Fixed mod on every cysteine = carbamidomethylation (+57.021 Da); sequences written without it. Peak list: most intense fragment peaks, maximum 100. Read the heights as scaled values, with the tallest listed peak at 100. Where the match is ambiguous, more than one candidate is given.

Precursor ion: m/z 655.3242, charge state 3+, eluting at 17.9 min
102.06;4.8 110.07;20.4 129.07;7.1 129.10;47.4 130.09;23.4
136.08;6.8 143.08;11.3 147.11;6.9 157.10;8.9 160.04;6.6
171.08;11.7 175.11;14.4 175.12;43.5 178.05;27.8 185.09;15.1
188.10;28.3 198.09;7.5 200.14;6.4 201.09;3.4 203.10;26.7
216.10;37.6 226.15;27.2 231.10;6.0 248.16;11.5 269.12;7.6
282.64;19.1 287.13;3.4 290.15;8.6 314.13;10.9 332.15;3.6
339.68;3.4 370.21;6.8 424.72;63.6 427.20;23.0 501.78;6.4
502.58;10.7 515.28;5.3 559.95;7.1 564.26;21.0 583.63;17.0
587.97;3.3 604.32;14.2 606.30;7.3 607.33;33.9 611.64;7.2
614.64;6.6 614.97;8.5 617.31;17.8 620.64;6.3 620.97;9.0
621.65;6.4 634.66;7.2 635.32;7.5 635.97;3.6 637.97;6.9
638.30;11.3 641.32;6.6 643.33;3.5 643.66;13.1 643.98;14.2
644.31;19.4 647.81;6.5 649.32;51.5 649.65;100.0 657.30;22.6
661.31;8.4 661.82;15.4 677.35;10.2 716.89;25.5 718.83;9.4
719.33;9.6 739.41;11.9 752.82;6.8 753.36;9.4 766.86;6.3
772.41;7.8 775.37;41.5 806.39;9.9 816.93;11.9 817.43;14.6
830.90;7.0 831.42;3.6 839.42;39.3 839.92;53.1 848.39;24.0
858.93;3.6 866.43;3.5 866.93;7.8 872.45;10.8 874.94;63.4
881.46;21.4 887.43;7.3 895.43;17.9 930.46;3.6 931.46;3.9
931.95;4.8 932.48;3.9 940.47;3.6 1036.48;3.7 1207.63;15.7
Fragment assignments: 175.12 y1; 290.15 y2; 427.20 y3; 564.26 y4; 282.64 y4^2; 677.35 y5; 806.39 y6; 1036.48 y8; 661.31 y10^2; 718.83 y11^2; 775.37 y12^2; 839.42 y13^2; 559.95 y13^3; 874.94 y14^2; 583.63 y14^3; 617.31 y15^3; 216.10 b2; 287.13 b3; 515.28 b9^2; 644.31 b11^2; 895.43 b15^2; 766.86 y12-17^2; 830.90 y13-17^2; 866.43 y14-17^2; 198.09 b2-18; 269.12 b3-18; 188.10 a2; 649.32 parent-18^3; 649.65 parent-17^3; 200.14 int(AK); 203.10 int(ET-28); 231.10 int(ET); 102.06 E immonium; 110.07 H immonium; 719.33 y11^2 13C; 839.92 y13^2 13C
Candidate: NTAKLDRETEELHHDR
Confidence: high, 99%
PTMs: none
Molecular formula: C80H130N28O30
Calculated mass: 1962.9508 Da
Protein's organism: Homo sapiens
Order not fixed by the main ion series: R7-E8

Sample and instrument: The origin of the sample is Homo sapiens. Recorded for this sample: extract: whole proteome; method: triplex SILAC (light/medium/heavy), basic reversed-phase fractionation, Q Exactive; silac mix: light DMSO, medium lenalidomide 1 uM, heavy lenalidomide 10 uM; fraction: 06. Proteins were proteolysed with trypsin. Fragmentation by HCD.